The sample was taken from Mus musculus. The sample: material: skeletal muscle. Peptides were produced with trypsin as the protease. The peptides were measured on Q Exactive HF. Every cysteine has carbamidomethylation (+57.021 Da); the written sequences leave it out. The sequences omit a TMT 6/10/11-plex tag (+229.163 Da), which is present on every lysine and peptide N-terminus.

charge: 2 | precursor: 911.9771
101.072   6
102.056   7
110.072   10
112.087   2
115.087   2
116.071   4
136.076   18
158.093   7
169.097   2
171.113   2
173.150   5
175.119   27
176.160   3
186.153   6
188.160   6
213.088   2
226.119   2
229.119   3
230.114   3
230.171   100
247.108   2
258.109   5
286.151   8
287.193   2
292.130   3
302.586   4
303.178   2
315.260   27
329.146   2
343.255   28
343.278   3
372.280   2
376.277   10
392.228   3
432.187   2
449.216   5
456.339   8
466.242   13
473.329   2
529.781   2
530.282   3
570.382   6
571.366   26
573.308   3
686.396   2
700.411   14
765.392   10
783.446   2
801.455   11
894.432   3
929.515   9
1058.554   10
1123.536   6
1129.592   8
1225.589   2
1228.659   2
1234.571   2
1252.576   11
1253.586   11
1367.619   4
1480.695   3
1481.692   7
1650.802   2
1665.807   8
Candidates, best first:
1. ILDETQEAVEYQR [confident, 99%]
Formula: C76[13C]4H128N19[15N]O28
Monoisotopic mass: 1821.9311 Da
Bond coverage: 12 of 12
Organism: Mus musculus
Precursor neutral mass: 1821.940 Da
Stretches of unproven order: none
Assignments:
101.07	imm Q
102.06	imm E
112.09	imm R-NH3
136.08	imm Y
158.09	y1-NH3
171.11	internal AV
175.12	y1
229.12	internal LD
230.11	internal TQ
230.17	cleaved tag
258.11	internal QE
286.15	y2-NH3
292.13	internal YQ
303.18	y2
315.26	a1
329.15	internal QEA
343.26	b1
449.22	y3-NH3
456.34	b2
466.24	y3
571.37	b3
700.41	b4
765.39	y6
783.45	b5-H2O
801.46	b5
894.43	y7
929.52	b6
1058.55	b7
1123.54	y9
1129.59	b8
1228.66	b9
1234.57	y10-H2O
1252.58	y10
1253.59	y10 isotope
1367.62	y11
1480.70	y12